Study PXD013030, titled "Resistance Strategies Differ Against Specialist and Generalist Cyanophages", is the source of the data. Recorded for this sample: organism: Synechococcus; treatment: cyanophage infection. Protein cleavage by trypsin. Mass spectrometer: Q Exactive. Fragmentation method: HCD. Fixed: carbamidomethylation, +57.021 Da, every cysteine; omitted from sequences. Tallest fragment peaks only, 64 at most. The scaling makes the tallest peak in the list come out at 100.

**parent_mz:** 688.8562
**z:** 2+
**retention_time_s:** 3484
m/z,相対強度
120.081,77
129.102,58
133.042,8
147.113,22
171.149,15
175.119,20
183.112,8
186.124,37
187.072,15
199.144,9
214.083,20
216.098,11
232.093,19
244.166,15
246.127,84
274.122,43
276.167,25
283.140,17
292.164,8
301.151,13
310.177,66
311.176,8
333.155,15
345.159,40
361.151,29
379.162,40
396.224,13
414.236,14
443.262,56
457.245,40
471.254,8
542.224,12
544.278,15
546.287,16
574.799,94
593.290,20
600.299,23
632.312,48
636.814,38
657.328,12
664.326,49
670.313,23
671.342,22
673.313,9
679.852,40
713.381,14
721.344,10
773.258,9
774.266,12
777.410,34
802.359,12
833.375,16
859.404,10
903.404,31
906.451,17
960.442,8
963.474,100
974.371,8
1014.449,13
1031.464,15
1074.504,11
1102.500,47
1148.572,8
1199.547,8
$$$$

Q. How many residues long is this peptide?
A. 13 residues long.

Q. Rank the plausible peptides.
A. IDGKGEIATSETR
Est. probability: 0.99

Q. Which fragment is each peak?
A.
175.119  y1
276.167  y2
301.151  int(DGK)
396.224  b4-H2O
414.236  b4
443.262  a5
471.254  b5
546.287  y10++
574.799  y11++
593.290  y5
600.299  b6
632.312  y12++
664.326  y6
679.852  p-H2O++
713.381  b7
777.410  y7
906.451  y8
963.474  y9

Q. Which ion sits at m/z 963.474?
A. That's y9 at m/z 963.474, in other words the last 9 residues (GEIATSETR), charge 1+.

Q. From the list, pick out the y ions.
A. y1, y2, y5, y6, y7, y8, y9, y10, y11 and y12.